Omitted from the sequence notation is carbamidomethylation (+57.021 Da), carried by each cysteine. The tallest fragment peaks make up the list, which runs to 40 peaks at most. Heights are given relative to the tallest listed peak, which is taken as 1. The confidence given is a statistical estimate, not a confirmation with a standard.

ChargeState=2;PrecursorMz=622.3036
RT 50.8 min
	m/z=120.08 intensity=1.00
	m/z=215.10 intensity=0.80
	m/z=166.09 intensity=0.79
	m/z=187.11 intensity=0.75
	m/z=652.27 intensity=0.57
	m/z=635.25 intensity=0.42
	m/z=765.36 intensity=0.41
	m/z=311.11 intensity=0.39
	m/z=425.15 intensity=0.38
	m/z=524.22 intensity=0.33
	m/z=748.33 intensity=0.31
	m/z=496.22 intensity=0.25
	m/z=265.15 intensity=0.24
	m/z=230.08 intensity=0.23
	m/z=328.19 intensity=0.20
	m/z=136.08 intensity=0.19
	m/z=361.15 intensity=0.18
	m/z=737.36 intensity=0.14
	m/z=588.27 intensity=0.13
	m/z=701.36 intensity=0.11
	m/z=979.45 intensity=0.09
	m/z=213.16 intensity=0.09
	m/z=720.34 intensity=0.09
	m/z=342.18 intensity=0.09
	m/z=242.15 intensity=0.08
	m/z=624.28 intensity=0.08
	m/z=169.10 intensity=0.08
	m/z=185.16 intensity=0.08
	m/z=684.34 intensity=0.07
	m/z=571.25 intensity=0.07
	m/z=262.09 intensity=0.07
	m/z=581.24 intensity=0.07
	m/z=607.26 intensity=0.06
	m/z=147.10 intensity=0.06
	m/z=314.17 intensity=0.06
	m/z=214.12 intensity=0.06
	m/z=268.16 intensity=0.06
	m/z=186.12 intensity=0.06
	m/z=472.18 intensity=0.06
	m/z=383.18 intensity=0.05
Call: YM[Oxidation]NVGAIVDVF (confident)
Formula: C57H86N12O17S; Theoretical neutral mass: 1242.5955 Da; Precursor mass error: -2.3 ppm; Intensity explained: 91%; Backbone bonds with an ion: 8 of 10; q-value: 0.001; Precursor neutral mass: 1242.593 Da; Cleavage: one end was not made by the enzyme; Stretches of unproven order: Y1-M2, V8-D9
What each peak is:
120.08 imm(F)
136.08 imm(Y)
166.09 y1
185.16 internal IV-CO
186.12 internal NV-CO
187.11 internal VD-CO
213.16 internal IV
214.12 internal NV
215.10 internal VD
242.15 internal GAI
262.09 internal M[Oxidation]N
265.15 y2
311.11 b2
314.17 internal VDV
328.19 internal IVD
342.18 internal NVGA
361.15 b3-CH4SO
425.15 b3
496.22 a4
524.22 b4
581.24 b5
588.27 b6-CH4SO
624.28 a6
635.25 b6-NH3
652.27 b6
701.36 b7-CH4SO
737.36 a7
748.33 b7-NH3
765.36 b7
979.45 b9

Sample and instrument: The peptides result from digestion with trypsin. Acquisition: HCD on Q Exactive HF.